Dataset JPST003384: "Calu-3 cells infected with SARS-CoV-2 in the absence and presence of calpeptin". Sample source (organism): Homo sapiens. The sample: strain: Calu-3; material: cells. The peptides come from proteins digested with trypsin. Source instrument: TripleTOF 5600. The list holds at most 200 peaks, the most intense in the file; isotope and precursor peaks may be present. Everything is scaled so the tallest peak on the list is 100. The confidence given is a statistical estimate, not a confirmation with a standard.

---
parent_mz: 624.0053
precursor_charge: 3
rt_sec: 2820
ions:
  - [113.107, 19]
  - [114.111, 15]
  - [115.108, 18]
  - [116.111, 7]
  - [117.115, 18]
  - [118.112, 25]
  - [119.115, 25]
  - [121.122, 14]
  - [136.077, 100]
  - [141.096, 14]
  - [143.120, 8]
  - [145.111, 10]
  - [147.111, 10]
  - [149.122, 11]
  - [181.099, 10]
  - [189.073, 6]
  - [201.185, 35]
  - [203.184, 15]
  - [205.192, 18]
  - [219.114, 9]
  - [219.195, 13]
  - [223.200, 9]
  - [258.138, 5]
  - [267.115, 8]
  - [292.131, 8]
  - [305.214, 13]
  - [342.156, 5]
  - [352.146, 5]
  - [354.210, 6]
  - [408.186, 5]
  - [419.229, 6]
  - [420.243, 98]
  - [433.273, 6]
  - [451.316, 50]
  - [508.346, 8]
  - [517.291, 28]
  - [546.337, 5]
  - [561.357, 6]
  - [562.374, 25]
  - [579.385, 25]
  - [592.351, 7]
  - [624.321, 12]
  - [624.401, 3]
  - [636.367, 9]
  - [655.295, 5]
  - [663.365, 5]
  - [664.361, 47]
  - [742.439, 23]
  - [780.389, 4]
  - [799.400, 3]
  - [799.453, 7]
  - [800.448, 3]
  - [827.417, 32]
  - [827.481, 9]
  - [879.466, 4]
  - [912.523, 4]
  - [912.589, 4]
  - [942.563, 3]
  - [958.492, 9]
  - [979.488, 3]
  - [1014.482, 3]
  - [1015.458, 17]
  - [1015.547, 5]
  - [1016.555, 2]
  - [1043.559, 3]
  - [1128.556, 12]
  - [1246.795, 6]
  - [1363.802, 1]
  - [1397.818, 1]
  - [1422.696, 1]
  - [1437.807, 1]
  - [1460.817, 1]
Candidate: (itraq8)-DPFYMGLYQK(itraq8) 0.99
PTMs: an iTRAQ 8-plex tag on the N-terminus and an iTRAQ 8-plex tag on K10
Precursor error: -0.8 ppm
Matched intensity: 60%
Backbone bonds with an ion: 7 of 9
Protein match: NAD-dependent malic enzyme, mitochondrial (ME2, P23368)
Location: 215-224
Protein's organism: Homo sapiens
Measured neutral mass: 1868.994 Da
Peak labels:
imm Y 136.077
b1 420.243
y1 451.316
b3 664.361
b4 827.417
b2 517.291
tag reporter 118.112
y2 579.385
tag reporter 119.115
y3 742.439
tag reporter 113.107
tag reporter 115.108
tag reporter 117.115
tag reporter 114.111
tag reporter 121.122
tag ion 305.214
b7 1128.556
a3 636.367
int. YQ 292.131
tag reporter 116.111